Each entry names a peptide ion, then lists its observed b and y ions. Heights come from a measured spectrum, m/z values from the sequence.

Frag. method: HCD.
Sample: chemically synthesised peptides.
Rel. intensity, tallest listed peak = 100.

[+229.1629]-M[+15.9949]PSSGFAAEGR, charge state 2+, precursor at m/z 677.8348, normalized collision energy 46
175.119; 58 = y1 | 232.140; 100 = y2 | 361.183; 7 = y3 | 377.206; 15 = b1 | 432.220; 10 = y4 |
503.257; 14 = y5 | 648.322; 4 = b4 | 650.326; 8 = y6 | 705.344; 10 = b5 | 707.347; 25 = y7 |
794.379; 24 = y8 | 852.412; 5 = b6 | 881.411; 14 = y9 | 923.449; 2 = b7 | 978.464; 69 = y10

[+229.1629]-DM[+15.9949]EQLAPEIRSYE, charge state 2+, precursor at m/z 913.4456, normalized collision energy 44
148.060; 5 = y1 | 311.124; 8 = y2 | 345.197; 100 = b1 | 398.156; 3 = y3 | 492.233; 5 = b2 |
539.282; 2 = y9 2+ | 554.257; 10 = y4 | 621.275; 6 = b3 | 667.341; 46 = y5 | 749.334; 9 = b4 |
796.384; 2 = y6 | 862.418; 4 = b5 | 893.436; 13 = y7 | 933.455; 3 = b6 | 964.473; 7 = y8 |
1077.557; 4 = y9 | 1205.616; 5 = y10 | 1334.659; 4 = y11

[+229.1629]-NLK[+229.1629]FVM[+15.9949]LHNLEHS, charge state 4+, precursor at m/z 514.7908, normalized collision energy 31
106.050; 9 = y1 | 243.109; 19 = y2 | 344.213; 2 = b1 | 368.672; 13 = y6 2+ | 372.151; 3 = y3 |
407.781; 16 = b3 2+ | 425.214; 3 = y7 2+ | 481.315; 24 = b4 2+ | 485.235; 6 = y4 | 486.628; 14 = b8 3+ |
524.643; 37 = b9 3+ | 530.850; 29 = b5 2+ | 562.337; 27 = b10 3+ | 604.367; 35 = b6 2+ | 605.352; 100 = b11 3+ |
651.038; 7 = b12 3+ | 660.909; 25 = b7 2+ | 729.439; 4 = b8 2+ | 736.337; 10 = y6 | 907.524; 3 = b11 2+

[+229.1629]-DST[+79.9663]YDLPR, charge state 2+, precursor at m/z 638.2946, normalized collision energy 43
175.119; 76 = y1 | 272.172; 47 = y2 | 345.197; 52 = b1 | 385.256; 100 = y3 | 432.229; 9 = b2 |
500.283; 5 = y4 | 663.346; 5 = y5 | 891.333; 2 = b5

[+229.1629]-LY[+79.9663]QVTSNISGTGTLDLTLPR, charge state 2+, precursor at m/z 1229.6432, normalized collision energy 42
175.119; 29 = y1 | 272.172; 46 = y2 | 343.254; 65 = b1 | 385.256; 16 = y3 | 486.303; 13 = y4 |
586.284; 41 = b2 | 599.388; 100 = y5 | 714.343; 48 = b3 | 813.411; 29 = b4 | 914.459; 7 = b5 |
985.568; 6 = y9 | 1115.534; 16 = b7 | 1143.637; 7 = y11 | 1228.618; 5 = b8 | 1230.669; 12 = y12 |
1343.753; 6 = y13 | 1457.796; 4 = y14 | 1544.828; 7 = y15 | 1645.875; 9 = y16

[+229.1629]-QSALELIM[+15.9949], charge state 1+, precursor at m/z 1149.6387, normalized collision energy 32
166.053; 2 = y1 | 279.137; 2 = y2 | 358.229; 14 = b1 | 445.261; 13 = b2 | 516.298; 29 = b3 |
629.382; 34 = b4 | 758.425; 100 = b5 | 871.509; 83 = b6 | 984.593; 42 = b7

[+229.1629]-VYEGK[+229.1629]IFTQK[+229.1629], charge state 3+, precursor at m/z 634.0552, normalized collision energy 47
329.239; 100 = b1 | 376.276; 96 = y1 | 492.302; 44 = b2 | 504.334; 46 = y2 | 518.316; 23 = b5 2+ |
574.858; 7 = b6 2+ | 605.382; 47 = y3 | 621.345; 34 = b3 | 640.411; 6 = y7 2+ | 648.392; 5 = b7 2+ |
678.366; 14 = b4 | 752.450; 33 = y4 | 786.464; 8 = y9 2+ | 865.534; 13 = y5

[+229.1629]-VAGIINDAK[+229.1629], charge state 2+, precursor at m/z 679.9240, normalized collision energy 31
329.239; 54 = b1 | 376.276; 14 = y1 | 395.237; 9 = y5 2+ | 400.276; 31 = b2 | 447.313; 100 = y2 |
457.297; 26 = b3 | 562.340; 14 = y3 | 570.381; 42 = b4 | 676.383; 39 = y4 | 683.465; 29 = b5 |
789.467; 46 = y5 | 797.508; 11 = b6 | 902.551; 10 = y6 | 912.535; 100 = b7 | 959.572; 49 = y7 |
983.572; 13 = b8 | 1030.609; 81 = y8

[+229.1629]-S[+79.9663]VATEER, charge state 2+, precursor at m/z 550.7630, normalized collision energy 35
175.119; 89 = y1 | 304.162; 100 = y2 | 397.169; 21 = b1 | 433.204; 13 = y3 | 534.252; 13 = y4 |
567.274; 13 = b3 | 605.289; 17 = y5 | 704.357; 22 = y6 | 797.364; 13 = b5 | 926.407; 10 = b6

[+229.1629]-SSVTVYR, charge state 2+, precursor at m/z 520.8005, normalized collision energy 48
175.119; 100 = y1 | 317.202; 19 = b1 | 338.182; 18 = y2 | 404.234; 56 = b2 | 437.251; 8 = y3 |
503.303; 71 = b3 | 538.298; 10 = y4 | 604.350; 82 = b4 | 637.367; 3 = y5 | 703.419; 11 = b5 |
724.399; 6 = y6

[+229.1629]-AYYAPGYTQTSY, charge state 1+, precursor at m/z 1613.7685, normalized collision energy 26
301.207; 5 = b1 | 464.271; 11 = b2 | 627.334; 34 = b3 | 698.371; 100 = b4 | 795.424; 5 = b5 |
852.445; 10 = b6 | 916.405; 90 = y8 | 987.442; 25 = y9 | 1015.509; 28 = b7 | 1116.556; 20 = b8 |
1150.505; 3 = y10 | 1244.615; 21 = b9 | 1313.568; 3 = y11 | 1345.663; 21 = b10 | 1432.695; 15 = b11

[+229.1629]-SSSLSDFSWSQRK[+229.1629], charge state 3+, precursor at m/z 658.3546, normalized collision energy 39
317.202; 19 = b1 | 330.721; 4 = y3 2+ | 376.276; 62 = y1 | 404.234; 18 = b2 | 467.277; 5 = y5 2+ |
491.266; 44 = b3 | 584.327; 38 = y7 2+ | 604.350; 20 = b4 | 685.357; 3 = y9 2+ | 691.382; 16 = b5 |
747.467; 9 = y4 | 799.394; 4 = b12 2+ | 806.409; 100 = b6 | 828.931; 5 = y12 2+ | 933.547; 4 = y5 |
953.478; 18 = b7 | 1020.579; 8 = y6 | 1040.510; 18 = b8 | 1167.647; 9 = y7 | 1369.706; 11 = y9

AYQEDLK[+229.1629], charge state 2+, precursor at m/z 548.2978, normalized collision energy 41
235.108; 15 = b2 | 363.166; 4 = b3 | 376.276; 100 = y1 | 489.360; 66 = y2 | 604.387; 45 = y3 |
861.488; 7 = y5

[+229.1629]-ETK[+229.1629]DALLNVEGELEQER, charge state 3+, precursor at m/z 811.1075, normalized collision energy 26
175.119; 16 = y1 | 304.162; 3 = y2 | 359.213; 5 = b1 | 409.263; 4 = b3 2+ | 432.220; 13 = y3 |
466.776; 100 = b4 2+ | 502.295; 19 = b5 2+ | 558.837; 50 = b6 2+ | 561.263; 5 = y4 | 615.379; 67 = b7 2+ |
672.400; 58 = b8 2+ | 674.347; 12 = y5 | 721.935; 60 = b9 2+ | 786.456; 49 = b10 2+ | 803.389; 3 = y6 |
814.967; 5 = b11 2+ | 860.411; 24 = y7 | 879.488; 21 = b12 2+ | 936.030; 7 = b13 2+ | 986.531; 1 = y15 2+ |
989.453; 23 = y8 | 1000.551; 13 = b14 2+ | 1037.055; 4 = y16 2+ | 1064.581; 3 = b15 2+ | 1088.522; 8 = y9 |
1129.102; 9 = b16 2+ | 1202.565; 15 = y10 | 1229.751; 2 = b7 | 1315.649; 7 = y11 | 1499.770; 10 = y13